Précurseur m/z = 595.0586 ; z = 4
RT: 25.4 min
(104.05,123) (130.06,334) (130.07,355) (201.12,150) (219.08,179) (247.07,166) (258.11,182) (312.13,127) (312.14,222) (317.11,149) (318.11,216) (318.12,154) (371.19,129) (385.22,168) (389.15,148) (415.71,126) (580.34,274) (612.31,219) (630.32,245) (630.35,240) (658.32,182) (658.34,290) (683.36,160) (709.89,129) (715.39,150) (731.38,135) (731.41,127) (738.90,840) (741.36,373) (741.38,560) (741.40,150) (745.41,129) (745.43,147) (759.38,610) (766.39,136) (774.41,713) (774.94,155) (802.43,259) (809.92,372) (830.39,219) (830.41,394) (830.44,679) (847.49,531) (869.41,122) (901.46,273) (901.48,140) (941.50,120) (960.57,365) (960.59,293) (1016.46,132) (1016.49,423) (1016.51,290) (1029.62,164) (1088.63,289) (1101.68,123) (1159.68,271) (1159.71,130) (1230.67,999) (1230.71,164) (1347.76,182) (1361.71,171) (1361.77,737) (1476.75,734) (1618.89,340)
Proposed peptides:
1. DLRSWTAADMAAQITKRKWE | 99%
Molecular formula: C104H165N31O31S | Matched intensity: 52% | Cleavages seen: 11 of 19
Peak annotations: Imm-M at 104.05 | a2 at 201.12 | internal AAD at 258.11 | b6-18^2+ at 371.19 | b3 at 385.22 | internal AADM at 389.15 | b7^2+ at 415.71 | y9^2+ at 580.34 | a5 at 630.35 | b5 at 658.34 | y12^2+ at 738.90 | b6-18 at 741.36 | b6 at 759.38 | y13^2+ at 774.41 | a7 at 802.43 | y14^2+ at 809.92 | b7 at 830.41 | y6 at 847.49 | b8 at 901.46 | y7 at 960.57 | b9 at 1016.49 | y8 at 1088.63 | y9 at 1159.68 | y10 at 1230.71 | y11 at 1361.77 | y12 at 1476.75

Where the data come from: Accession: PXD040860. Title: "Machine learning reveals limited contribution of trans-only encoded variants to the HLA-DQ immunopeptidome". The analysed material came from Homo sapiens. The sample: run type: fraction series; strain: IHW09060; material: HLA-homozygous B lymphoblastoid cells; medium: RPMI with 15% fetal bovine serum and sodium pyruvate; extract: HLA-DQ-bound peptides (SPVL3 antibody affinity eluate); fraction: RP-HPLC fraction 23. Peptides analyzed as is, no protease digest. Analysis was carried out on TripleTOF 5600.